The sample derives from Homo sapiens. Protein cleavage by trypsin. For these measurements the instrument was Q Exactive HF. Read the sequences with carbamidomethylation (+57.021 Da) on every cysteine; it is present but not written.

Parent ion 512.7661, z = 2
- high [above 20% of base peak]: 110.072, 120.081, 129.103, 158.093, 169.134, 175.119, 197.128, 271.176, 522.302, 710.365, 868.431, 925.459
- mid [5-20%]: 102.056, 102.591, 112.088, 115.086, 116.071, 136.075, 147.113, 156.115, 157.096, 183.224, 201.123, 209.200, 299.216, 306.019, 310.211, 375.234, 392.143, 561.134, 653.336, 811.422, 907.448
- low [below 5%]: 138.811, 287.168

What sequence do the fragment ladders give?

For precursor m/z 512.7661 and charge 2+: neutral mass 1023.518 Da.

Here is the y series, read from the C-terminus and starting from water plus a proton (19.018):
y1 175.119: +156.101 = R
y3 375.234: +200.115 = tentatively L/I + S, or T + V, order unknown
y4 522.302: +147.068 = F
y5 653.336: +131.034 = M
y6 710.365: +57.029 = G
y7 811.422: +101.057 = T
y8 868.431: +57.009 = G
y9 925.459: +57.028 = G
MH+ exceeds the last y ion by 99.07, corresponding to V

These singly charged ions give only part of the sequence: VGGTGMF<gap 200.115>R.

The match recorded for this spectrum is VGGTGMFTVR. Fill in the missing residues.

Gap 200.115 -> TV (200.116)
Whole peptide: calculated 1023.517 Da, measured 1023.518.

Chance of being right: 99%
Fragment assignments: 112.088 -> imm R-NH3; 120.081 -> imm F; 129.103 -> a2; 157.096 -> b2; 158.093 -> y1-NH3; 175.119 -> y1; 201.123 -> int(TV); 375.234 -> y3; 522.302 -> y4; 653.336 -> y5; 710.365 -> y6; 811.422 -> y7; 868.431 -> y8; 907.448 -> y9-H2O; 925.459 -> y9